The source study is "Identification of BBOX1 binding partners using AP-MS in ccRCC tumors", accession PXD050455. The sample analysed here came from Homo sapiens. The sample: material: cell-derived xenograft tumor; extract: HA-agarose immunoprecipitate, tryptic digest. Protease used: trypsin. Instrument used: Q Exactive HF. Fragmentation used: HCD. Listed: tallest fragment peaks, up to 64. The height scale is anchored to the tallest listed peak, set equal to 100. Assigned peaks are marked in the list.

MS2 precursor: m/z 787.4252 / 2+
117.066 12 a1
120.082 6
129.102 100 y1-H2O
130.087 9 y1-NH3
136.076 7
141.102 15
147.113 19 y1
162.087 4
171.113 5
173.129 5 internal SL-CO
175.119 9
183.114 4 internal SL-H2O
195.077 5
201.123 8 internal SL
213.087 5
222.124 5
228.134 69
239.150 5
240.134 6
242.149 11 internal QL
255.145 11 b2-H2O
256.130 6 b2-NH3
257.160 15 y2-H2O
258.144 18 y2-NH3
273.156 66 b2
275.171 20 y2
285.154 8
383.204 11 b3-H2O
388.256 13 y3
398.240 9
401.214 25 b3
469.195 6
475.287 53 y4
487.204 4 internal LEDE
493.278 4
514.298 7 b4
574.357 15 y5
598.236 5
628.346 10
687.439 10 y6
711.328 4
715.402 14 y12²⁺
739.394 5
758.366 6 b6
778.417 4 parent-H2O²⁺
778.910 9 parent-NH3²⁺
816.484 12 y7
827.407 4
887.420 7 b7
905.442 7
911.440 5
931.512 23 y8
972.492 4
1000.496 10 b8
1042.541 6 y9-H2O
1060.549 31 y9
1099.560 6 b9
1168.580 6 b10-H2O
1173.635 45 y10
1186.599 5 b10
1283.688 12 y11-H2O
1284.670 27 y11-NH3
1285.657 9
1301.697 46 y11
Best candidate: [+57.0215]-SKQLEDELVSLQK - 75%; or SK[+57.0215]QLEDELVSLQK - 10%
Organism: Homo sapiens